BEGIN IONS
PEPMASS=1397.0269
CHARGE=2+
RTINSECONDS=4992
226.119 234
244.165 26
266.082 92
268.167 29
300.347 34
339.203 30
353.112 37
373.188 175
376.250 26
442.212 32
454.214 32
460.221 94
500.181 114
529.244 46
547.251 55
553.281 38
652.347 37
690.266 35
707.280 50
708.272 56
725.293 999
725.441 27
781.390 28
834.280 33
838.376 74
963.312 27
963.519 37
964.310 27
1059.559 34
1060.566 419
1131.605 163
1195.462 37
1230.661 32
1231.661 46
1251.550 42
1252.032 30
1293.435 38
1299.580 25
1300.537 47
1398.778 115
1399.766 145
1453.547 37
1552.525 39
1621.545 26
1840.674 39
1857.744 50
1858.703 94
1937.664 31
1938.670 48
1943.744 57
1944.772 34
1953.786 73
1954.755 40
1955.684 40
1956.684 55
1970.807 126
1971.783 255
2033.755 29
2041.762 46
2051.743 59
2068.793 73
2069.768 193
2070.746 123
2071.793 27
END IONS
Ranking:
1. HLGS[+79.9663]EDDETNDEESSTEIPQFSSC[+57.0215] (0.85)
Cleavages seen: 8 of 23
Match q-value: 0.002
Protein match: Microtubule-associated serine/threonine-protein kinase 3 (MAST3, O60307)
Taxon: Homo sapiens
Observed mass: 2792.039 Da
Order not fixed by the main ion series: H1-D7, T9-D11, E12-E17, P19-Q20, S23-C24
Peaks accounted for: y2 at 266.082 | y3 at 353.112 | y4 at 500.181 | y6 at 725.293 | y7 at 838.376 | b7 at 834.280 | b8 at 963.312 | b11 at 1293.435 | b17 at 1955.684 | y6-H2O at 707.280 | y6-NH3 at 708.272 | b11-H3PO4 at 1195.462 | b13-H3PO4 at 1453.547 | b14-NH3 at 1621.545 | b17-H2O at 1937.664 | b17-NH3 at 1938.670 | b18-H3PO4 at 1970.807 | b18-NH3 at 2051.743 | IPQ internal at 339.203 | PQF internal at 373.188 | PQFS internal at 460.221 | PQFSS internal at 547.251 | b8 iso1 at 964.310 | b17 iso1 at 1956.684

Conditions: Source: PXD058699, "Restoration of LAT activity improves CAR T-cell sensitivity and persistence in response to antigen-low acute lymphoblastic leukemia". Species: Homo sapiens. The sample: strain: Jurkat (CD22BBz CAR clone) co-incubated with NALM6; material: cells; time: 15 min co-incubation; extract: phosphopeptides (TiO2 and Fe-NTA enrichment); fraction: high pH fraction 6. Proteins were subjected to digestion with trypsin. MS instrument: Q Exactive HF-X | fragmentation: HCD.